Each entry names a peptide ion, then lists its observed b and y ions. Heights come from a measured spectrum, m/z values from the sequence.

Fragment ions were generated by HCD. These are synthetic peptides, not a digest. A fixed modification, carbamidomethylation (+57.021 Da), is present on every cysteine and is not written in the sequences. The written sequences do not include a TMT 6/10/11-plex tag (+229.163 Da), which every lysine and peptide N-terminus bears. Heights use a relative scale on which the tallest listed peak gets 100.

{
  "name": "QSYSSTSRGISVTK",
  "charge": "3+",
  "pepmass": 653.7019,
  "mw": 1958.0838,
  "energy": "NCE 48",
  "peakList": [[358.229, 100, "b1"], [376.276, 90, "y1"], [417.268, 21, "y6++"], [445.261, 68, "b2"], [477.323, 81, "y2"], [495.319, 4, "y7++"], [563.788, 2, "b8++"], [576.392, 18, "y3"], [608.324, 38, "b3"], [663.424, 42, "y4"], [676.391, 4, "y11++"], [692.357, 3, "b11++"], [695.356, 31, "b4"], [776.508, 6, "y5"], [782.388, 19, "b5"], [801.438, 8, "y13++"], [833.529, 13, "y6"], [883.436, 8, "b6"], [970.468, 9, "b7"]]
}

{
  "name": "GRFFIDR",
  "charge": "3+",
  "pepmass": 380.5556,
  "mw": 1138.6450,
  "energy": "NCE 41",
  "peakList": [[175.119, 100, "y1"], [222.150, 26, "b2++"], [287.192, 15, "b1"], [290.146, 23, "y2"], [295.684, 6, "b3++"], [369.218, 4, "b4++"], [403.230, 28, "y3"], [443.293, 1, "b2"], [483.274, 1, "b6++"], [550.298, 21, "y4"], [590.361, 1, "b3"], [697.367, 11, "y5"], [737.430, 2, "b4"]]
}

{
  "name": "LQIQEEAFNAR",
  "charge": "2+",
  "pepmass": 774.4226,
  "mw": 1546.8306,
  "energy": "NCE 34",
  "peakList": [[175.119, 61, "y1"], [246.156, 19, "y2"], [343.254, 86, "b1"], [360.199, 14, "y3"], [471.313, 100, "b2"], [578.305, 62, "y5"], [584.397, 35, "b3"], [707.347, 39, "y6"], [712.456, 44, "b4"], [836.390, 24, "y7"], [841.498, 38, "b5"], [964.448, 51, "y8"], [970.541, 55, "b6"], [1041.578, 39, "b7"], [1077.532, 39, "y9"], [1205.591, 82, "y10"], [1302.689, 25, "b9"], [1373.726, 21, "b10"]]
}

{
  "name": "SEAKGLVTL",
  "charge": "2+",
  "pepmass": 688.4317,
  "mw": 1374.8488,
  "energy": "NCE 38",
  "peakList": [[132.102, 1, "y1"], [233.150, 7, "y2"], [317.202, 8, "b1"], [437.774, 13, "b4++"], [446.245, 14, "b2"], [466.284, 21, "b5++"], [517.282, 7, "b3"], [522.826, 100, "b6++"], [572.361, 82, "b7++"], [622.884, 34, "b8++"], [859.581, 5, "y6"], [874.540, 1, "b4"], [930.619, 5, "y7"], [1044.645, 4, "b6"], [1059.661, 4, "y8"], [1143.714, 1, "b7"]]
}

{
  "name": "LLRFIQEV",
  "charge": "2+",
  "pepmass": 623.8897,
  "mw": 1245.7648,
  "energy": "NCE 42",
  "peakList": [[118.086, 49, "y1"], [343.254, 100, "b1"], [375.187, 9, "y3"], [380.258, 43, "b4++"], [436.800, 29, "b5++"], [456.338, 66, "b2"], [500.829, 69, "b6++"], [565.350, 43, "b7++"], [612.439, 14, "b3"], [759.508, 9, "b4"], [791.441, 14, "y6"], [872.592, 20, "b5"], [904.525, 31, "y7"]]
}

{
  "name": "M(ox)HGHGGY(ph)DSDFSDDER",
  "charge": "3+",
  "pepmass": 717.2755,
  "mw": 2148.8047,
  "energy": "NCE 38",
  "peakList": [[175.119, 25, "y1"], [257.636, 3, "b2++"], [286.147, 6, "b3++"], [304.162, 100, "y2"], [354.676, 9, "b4++"], [377.206, 5, "b1"], [383.187, 10, "b5++"], [411.698, 9, "b6++"], [419.188, 18, "y3"], [514.265, 8, "b2"], [533.212, 5, "b7++"], [534.215, 5, "y4"], [571.286, 13, "b3"], [590.726, 6, "b8++"], [621.247, 16, "y5"], [634.242, 2, "b9++"], [691.755, 10, "b10++"], [708.345, 6, "b4"], [721.741, 1, "y12++"], [768.316, 32, "y6"], [790.270, 6, "y13++"], [818.781, 3, "y14++"], [866.319, 2, "b13++"], [883.343, 13, "y7"], [887.310, 2, "y15++"], [923.833, 2, "b14++"], [970.375, 20, "y8"], [988.354, 1, "b15++"], [1085.402, 11, "y9"], [1328.431, 2, "y10"], [1385.453, 5, "y11"], [1442.474, 11, "y12"]]
}

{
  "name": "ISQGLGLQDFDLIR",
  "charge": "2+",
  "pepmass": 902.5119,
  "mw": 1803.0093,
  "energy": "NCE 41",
  "peakList": [[175.119, 76, "y1"], [288.203, 11, "y2"], [343.254, 47, "b1"], [401.287, 100, "y3"], [430.286, 26, "b2"], [516.314, 7, "y4"], [558.345, 19, "b3"], [615.366, 33, "b4"], [663.382, 57, "y5"], [728.450, 18, "b5"], [778.409, 6, "y6"], [785.472, 34, "b6"], [898.556, 11, "b7"], [906.468, 3, "y7"], [1019.552, 2, "y8"], [1026.615, 3, "b8"], [1076.573, 7, "y9"], [1141.641, 7, "b9"], [1189.658, 3, "y10"], [1246.679, 7, "y11"], [1374.738, 2, "y12"], [1403.737, 7, "b11"], [1461.770, 10, "y13"], [1629.905, 2, "b13"]]
}

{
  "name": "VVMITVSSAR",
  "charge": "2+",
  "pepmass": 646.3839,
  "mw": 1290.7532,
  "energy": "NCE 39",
  "peakList": [[175.119, 69, "y1"], [246.156, 9, "y2"], [329.239, 100, "b1"], [333.188, 7, "y3"], [420.220, 10, "y4"], [428.307, 58, "b2"], [519.289, 8, "y5"], [559.348, 61, "b3"], [620.336, 26, "y6"], [672.432, 52, "b4"], [733.420, 23, "y7"], [773.479, 48, "b5"], [864.461, 44, "y8"], [872.548, 11, "b6"], [959.580, 12, "b7"], [963.529, 78, "y9"], [1046.612, 2, "b8"], [1117.649, 7, "b9"]]
}

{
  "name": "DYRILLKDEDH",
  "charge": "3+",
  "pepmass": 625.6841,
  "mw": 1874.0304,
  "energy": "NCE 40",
  "peakList": [[156.077, 100, "y1"], [271.104, 12, "y2"], [332.684, 19, "b3++"], [345.197, 81, "b1"], [389.226, 3, "b4++"], [400.146, 4, "y3"], [445.768, 3, "b5++"], [502.311, 3, "b6++"], [508.260, 8, "b2"], [515.173, 4, "y4"], [606.345, 2, "y8++"], [664.362, 3, "b3"], [738.453, 5, "b8++"], [765.927, 9, "y10++"], [872.431, 2, "y5"], [985.515, 2, "y6"], [1003.614, 3, "b6"]]
}

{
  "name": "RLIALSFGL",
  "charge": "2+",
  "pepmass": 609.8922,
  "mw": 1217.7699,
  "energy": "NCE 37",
  "peakList": [[132.102, 23, "y1"], [189.123, 47, "y2"], [336.192, 15, "y3"], [342.242, 23, "b4++"], [386.271, 11, "b1"], [398.784, 34, "b5++"], [423.224, 2, "y4"], [442.300, 100, "b6++"], [499.355, 4, "b2"], [515.834, 40, "b7++"], [544.345, 64, "b8++"], [612.439, 10, "b3"], [683.477, 24, "b4"], [796.561, 23, "b5"], [883.593, 48, "b6"], [1030.661, 11, "b7"], [1087.682, 12, "b8"]]
}

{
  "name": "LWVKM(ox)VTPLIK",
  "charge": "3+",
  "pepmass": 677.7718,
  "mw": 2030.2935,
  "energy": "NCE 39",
  "peakList": [[343.254, 50, "b1"], [350.252, 8, "y4++"], [376.276, 69, "y1"], [489.360, 31, "y2"], [493.334, 35, "b4++"], [529.334, 23, "b2"], [566.851, 23, "b5++"], [602.444, 8, "y3"], [616.385, 19, "b6++"], [628.402, 19, "b3"], [666.909, 23, "b7++"], [699.497, 100, "y4"], [702.457, 8, "y8++"], [771.978, 4, "b9++"], [800.544, 27, "y5"], [828.520, 4, "b10++"], [845.031, 8, "y10++"], [899.613, 8, "y6"]]
}

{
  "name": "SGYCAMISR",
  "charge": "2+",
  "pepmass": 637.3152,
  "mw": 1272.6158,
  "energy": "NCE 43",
  "peakList": [[175.119, 100, "y1"], [262.151, 23, "y2"], [317.202, 21, "b1"], [374.224, 24, "b2"], [375.235, 15, "y3"], [506.276, 10, "y4"], [537.287, 43, "b3"], [577.313, 14, "y5"], [697.318, 72, "b4"], [737.343, 11, "y6"], [768.355, 94, "b5"], [899.395, 37, "b6"], [900.407, 19, "y7"], [957.428, 12, "y8"], [1012.479, 3, "b7"]]
}